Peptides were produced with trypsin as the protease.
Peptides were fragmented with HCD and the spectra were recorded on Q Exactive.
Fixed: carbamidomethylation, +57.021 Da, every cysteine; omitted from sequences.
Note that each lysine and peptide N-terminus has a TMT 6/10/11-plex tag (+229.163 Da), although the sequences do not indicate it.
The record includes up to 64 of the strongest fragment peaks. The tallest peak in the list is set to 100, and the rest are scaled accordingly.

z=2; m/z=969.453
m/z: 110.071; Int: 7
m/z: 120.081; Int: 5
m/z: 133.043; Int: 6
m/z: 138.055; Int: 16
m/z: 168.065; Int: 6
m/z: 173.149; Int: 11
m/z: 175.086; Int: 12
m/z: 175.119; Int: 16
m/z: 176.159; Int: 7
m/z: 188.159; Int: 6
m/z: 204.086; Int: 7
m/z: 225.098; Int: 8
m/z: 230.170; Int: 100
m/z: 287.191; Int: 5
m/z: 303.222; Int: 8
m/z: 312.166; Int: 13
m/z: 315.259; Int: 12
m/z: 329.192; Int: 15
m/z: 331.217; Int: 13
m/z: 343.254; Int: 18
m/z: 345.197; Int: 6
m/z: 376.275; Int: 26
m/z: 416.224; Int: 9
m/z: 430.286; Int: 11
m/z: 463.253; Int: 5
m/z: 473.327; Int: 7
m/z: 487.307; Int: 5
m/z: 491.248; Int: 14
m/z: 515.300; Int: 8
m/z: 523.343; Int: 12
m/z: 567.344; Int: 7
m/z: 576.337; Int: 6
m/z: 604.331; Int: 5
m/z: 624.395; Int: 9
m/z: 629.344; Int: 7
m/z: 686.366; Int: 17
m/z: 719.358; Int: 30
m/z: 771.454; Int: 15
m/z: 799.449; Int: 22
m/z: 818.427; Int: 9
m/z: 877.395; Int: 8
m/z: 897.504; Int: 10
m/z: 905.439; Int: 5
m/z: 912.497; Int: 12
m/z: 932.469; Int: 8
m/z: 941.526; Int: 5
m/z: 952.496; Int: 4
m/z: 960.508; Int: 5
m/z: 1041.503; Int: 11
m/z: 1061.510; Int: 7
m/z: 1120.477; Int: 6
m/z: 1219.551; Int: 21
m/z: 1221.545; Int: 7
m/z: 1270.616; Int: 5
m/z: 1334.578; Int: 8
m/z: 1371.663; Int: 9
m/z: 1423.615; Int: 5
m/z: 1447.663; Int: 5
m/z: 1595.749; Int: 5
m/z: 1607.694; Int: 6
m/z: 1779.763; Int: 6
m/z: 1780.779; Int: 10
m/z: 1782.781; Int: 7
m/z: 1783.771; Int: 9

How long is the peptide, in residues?
Its length is 14 residues.

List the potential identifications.
1. TCIDVNECW(ox)VSPGR 90%

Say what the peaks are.
133.043 -> immonium C(cam), 175.119 -> y1, 230.170 -> cleaved tag, 303.222 -> a1, 312.166 -> y3-NH3, 329.192 -> y3, 331.217 -> b1, 416.224 -> y4, 463.253 -> a2, 491.248 -> b2, 576.337 -> a3, 604.331 -> b3, 719.358 -> b4, 818.427 -> b5, 877.395 -> y7, 932.469 -> b6, 1061.510 -> b7, 1120.477 -> y9, 1219.551 -> y10, 1221.545 -> b8, 1334.578 -> y11, 1423.615 -> b9, 1447.663 -> y12, 1607.694 -> y13

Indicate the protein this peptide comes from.
Fibulin-2 (Fbln2, P37889), residues 935 to 948.

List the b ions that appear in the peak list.
b1, b2, b3, b4, b5, b6, b7, b8 and b9.

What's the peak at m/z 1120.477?
m/z 1120.477 is assigned as y9, that is, the last 9 residues (NECWVSPGR), charge 1+.

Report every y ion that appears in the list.
y1, y3, y4, y7, y9, y10, y11, y12 and y13.